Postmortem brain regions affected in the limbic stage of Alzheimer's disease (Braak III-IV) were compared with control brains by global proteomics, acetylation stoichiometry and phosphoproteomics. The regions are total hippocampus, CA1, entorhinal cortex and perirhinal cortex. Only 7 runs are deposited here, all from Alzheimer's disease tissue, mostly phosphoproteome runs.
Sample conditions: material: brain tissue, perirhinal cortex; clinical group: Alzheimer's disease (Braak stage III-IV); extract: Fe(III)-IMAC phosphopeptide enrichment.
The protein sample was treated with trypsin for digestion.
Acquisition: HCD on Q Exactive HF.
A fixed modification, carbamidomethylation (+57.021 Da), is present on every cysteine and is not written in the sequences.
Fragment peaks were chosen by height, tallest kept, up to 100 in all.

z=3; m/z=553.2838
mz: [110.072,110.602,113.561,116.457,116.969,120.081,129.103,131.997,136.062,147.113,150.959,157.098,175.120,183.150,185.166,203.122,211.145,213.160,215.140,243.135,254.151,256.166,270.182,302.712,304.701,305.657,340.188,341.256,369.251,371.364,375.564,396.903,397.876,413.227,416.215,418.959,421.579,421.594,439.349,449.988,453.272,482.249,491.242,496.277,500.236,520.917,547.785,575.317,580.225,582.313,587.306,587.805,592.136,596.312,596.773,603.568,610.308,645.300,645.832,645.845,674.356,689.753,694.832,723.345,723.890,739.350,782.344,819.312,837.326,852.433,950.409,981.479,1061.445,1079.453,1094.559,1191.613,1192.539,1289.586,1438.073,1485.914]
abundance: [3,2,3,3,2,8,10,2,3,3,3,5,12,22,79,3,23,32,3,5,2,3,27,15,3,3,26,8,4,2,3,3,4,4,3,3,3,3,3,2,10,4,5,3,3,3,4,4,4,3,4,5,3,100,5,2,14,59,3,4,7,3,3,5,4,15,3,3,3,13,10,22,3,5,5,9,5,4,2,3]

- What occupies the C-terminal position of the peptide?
  Residue: arginine (R).

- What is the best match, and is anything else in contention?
  IVGVPLELEQS(ph)THR
Conf.: 98%
Other possibilities: -

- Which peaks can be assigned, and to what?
  110.072	H immonium
129.103	int. VG-CO
157.098	int. VG
175.120	y1
183.150	int. PL-CO
185.166	a2
211.145	int. PL
213.160	b2
215.140	int. LE-CO
243.135	int. LE
254.151	int. GVP
256.166	int. VGV
270.182	b3
305.657	y5-H3PO4++
340.188	int. PLE
341.256	a4
369.251	b4
413.227	y3
453.272	int. PLEL
482.249	y4-H3PO4
491.242	y8-H3PO4++
500.236	int. ELEQ
547.785	y9-H3PO4++
580.225	y4
582.313	int. PLELE
596.312	y10-H3PO4++
596.773	y9++
610.308	y5-H3PO4
645.300	y10++
645.845	y11-H3PO4++
674.356	y12-H3PO4++
694.832	y11++
723.345	y12++
723.890	y13-H3PO4++
739.350	y6-H3PO4
819.312	y6-H2O
837.326	y6
852.433	y7-H3PO4
950.409	y7
981.479	y8-H3PO4
1061.445	y8-H2O
1079.453	y8
1094.559	y9-H3PO4
1191.613	y10-H3PO4
1192.539	y9
1289.586	y10

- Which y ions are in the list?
  y1, y3, y4, y6, y7, y8, y9, y10, y11 and y12.

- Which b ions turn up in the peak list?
  b2, b3 and b4.

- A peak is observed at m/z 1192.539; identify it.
  The m/z 1192.539 peak is y9, meaning the last 9 residues (LELEQSTHR), charge 1+.

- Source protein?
  Leucine-rich repeat-containing protein 7 (LRRC7, Q96NW7), residues 816 to 829.